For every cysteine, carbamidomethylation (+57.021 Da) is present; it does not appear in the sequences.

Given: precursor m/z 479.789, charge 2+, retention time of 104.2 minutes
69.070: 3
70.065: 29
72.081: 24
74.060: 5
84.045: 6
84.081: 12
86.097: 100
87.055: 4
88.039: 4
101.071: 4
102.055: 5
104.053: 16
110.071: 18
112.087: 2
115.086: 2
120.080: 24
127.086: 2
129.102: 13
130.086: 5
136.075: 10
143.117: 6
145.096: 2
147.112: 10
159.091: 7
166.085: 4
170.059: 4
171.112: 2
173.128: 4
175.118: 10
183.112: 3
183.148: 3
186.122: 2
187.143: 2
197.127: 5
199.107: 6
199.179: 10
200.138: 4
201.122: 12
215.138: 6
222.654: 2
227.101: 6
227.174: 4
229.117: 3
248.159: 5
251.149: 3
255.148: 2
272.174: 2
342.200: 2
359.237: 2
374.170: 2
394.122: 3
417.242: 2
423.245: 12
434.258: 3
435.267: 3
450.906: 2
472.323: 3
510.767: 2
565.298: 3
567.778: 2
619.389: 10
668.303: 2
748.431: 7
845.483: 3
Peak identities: y1+ at 175.118; y3+ at 359.237; y4+ at 472.323; y5+ at 619.389; y6+ at 748.431; y7+ at 845.483; y7++ at 423.245; a2+ at 183.148; int. PE-CO at 199.107; int. PE at 227.101; int. PEF at 374.170; Imm-P at 70.065; Imm-E-H2O at 84.045; Imm-L/I at 86.097; Imm-E at 102.055; Imm-R-NH3 at 112.087; Imm-F at 120.080
Proposed sequence: IPEFIALR - secure
Molecular formula: C46H75N11O11
Bonds covered: 6 of 7
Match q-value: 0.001
Source protein: N-alpha-acetyltransferase 25, NatB auxiliary subunit (NAA25, A0A671UG68)
Organism: Sparus aurata

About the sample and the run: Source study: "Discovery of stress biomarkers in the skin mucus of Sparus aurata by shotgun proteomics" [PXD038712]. The sample was taken from Sparus aurata. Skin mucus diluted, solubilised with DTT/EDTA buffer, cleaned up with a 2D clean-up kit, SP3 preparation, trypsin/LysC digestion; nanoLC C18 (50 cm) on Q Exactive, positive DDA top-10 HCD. The sample: material: skin mucus; treatment: hypoxia. The digestion used trypsin. Mass spectrometer: Q Exactive.